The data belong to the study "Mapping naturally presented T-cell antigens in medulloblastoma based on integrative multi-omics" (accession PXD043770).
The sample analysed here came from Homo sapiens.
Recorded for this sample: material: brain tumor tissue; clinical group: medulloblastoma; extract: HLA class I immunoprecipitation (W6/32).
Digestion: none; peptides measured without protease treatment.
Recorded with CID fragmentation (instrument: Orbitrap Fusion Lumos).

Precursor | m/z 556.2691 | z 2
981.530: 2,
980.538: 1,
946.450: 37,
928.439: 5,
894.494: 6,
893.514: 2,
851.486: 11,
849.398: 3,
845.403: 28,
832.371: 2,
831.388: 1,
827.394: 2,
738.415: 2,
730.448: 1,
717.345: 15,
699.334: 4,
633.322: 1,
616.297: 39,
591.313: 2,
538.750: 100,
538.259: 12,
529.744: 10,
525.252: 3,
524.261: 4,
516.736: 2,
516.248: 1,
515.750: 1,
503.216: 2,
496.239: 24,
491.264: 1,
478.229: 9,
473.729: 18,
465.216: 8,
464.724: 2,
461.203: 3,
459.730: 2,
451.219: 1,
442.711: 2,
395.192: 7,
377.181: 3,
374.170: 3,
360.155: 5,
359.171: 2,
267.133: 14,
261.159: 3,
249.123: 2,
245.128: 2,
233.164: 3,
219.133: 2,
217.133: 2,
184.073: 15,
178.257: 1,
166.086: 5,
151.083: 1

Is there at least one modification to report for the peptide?
No, there is none to report.

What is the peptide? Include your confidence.
- FPEELTQTF (0.98)

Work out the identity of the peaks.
{"166.086": "y1", "217.133": "a2", "245.128": "b2", "249.123": "y2-H2O", "267.133": "y2", "374.170": "b3", "377.181": "y3-H2O", "395.192": "y3", "478.229": "y4-H2O", "496.239": "y4", "503.216": "b4", "591.313": "y5-H2O", "616.297": "b5", "699.334": "b6-H2O", "717.345": "b6", "827.394": "b7-H2O", "845.403": "b7", "849.398": "y7-H2O", "928.439": "b8-H2O", "946.450": "b8"}